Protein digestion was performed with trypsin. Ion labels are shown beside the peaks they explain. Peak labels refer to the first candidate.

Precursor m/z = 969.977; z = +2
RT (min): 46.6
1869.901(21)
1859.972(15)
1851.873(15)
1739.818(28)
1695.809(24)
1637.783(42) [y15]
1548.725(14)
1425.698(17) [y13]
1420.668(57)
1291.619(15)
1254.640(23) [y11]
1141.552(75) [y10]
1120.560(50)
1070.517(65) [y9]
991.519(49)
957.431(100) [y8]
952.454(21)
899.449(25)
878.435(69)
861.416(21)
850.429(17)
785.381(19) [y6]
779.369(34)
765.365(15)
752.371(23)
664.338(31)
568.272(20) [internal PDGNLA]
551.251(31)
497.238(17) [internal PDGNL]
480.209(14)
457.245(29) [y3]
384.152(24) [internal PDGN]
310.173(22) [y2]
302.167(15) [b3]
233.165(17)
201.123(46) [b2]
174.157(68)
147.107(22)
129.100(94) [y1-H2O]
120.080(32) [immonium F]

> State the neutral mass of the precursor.
That works out to 1937.939 Da: (m/z − 1.00728) × 2.

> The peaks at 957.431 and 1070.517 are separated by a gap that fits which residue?
The spacing comes out at 113.086. That corresponds to leucine or isoleucine (L/I), residue mass 113.084.

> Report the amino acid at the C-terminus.
Lysine (K)

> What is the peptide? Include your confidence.
SITPDGNLAIGDNDVFYK (0.99)

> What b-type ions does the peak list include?
b2 and b3.

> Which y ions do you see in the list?
y2, y3, y6, y8, y9, y10, y11, y13 and y15.